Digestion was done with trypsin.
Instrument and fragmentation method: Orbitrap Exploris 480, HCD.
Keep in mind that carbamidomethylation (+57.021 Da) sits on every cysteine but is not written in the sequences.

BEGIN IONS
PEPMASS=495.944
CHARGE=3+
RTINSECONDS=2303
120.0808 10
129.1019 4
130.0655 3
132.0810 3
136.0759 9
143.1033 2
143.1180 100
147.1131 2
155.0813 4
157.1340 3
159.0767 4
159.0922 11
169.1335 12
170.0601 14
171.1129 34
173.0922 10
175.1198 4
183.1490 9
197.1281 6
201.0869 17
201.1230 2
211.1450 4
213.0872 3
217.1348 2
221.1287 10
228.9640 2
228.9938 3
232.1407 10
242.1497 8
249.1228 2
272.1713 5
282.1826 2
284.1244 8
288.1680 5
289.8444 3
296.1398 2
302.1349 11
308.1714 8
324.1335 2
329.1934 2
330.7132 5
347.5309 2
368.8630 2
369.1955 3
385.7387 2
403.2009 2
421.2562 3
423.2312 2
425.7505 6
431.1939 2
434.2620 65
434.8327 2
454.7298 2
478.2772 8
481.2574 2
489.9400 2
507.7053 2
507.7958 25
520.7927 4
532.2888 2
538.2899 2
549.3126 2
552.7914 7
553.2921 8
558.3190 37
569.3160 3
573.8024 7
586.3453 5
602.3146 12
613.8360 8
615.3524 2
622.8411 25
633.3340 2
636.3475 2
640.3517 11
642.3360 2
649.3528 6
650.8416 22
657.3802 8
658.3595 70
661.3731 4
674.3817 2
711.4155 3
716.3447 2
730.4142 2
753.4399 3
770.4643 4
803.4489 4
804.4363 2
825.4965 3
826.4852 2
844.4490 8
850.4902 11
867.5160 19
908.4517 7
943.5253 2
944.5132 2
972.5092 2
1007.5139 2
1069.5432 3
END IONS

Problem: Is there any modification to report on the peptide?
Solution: None to report.

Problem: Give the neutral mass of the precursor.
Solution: 1484.810 Da [(m/z − 1.00728) × 3].

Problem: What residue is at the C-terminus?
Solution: Arginine, symbol R.

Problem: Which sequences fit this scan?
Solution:
1. GIAETFPIAGTRPR - very strong, 99%

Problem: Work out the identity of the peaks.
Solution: 120.0808 [imm. F]; 143.1180 [a2]; 159.0767 [internal GT]; 171.1129 [b2]; 173.0922 [internal AE-CO]; 175.1198 [y1]; 183.1490 [internal PI-CO]; 201.0869 [internal AE]; 211.1450 [internal PI]; 221.1287 [internal TF-CO]; 242.1497 [b3]; 249.1228 [internal TF]; 272.1713 [y2]; 282.1826 [internal PIA]; 284.1244 [internal AET-H2O]; 302.1349 [internal AET]; 329.1934 [y6^2]; 385.7387 [y7^2]; 425.7505 [y8-NH3^2]; 434.2620 [y8^2]; 489.9400 [precursor-H2O^3]; 507.7958 [y9^2]; 549.3126 [y10-H2O^2]; 558.3190 [y10^2]; 569.3160 [y5-NH3]; 586.3453 [y5]; 613.8360 [y11-H2O^2]; 622.8411 [y11^2]; 640.3517 [y6-NH3]; 649.3528 [y12-H2O^2]; 657.3802 [y6]; 658.3595 [y12^2]; 753.4399 [y7-NH3]; 770.4643 [y7]; 850.4902 [y8-NH3]; 867.5160 [y8]

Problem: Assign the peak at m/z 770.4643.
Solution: Ion y7 is the peak at m/z 770.4643: the last 7 residues (IAGTRPR), charge 1+.

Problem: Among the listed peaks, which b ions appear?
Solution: b2 and b3.

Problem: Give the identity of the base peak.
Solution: The peak at m/z 143.1180 is the ion a2, which here means the first 2 residues (GI), charge 1+, minus CO.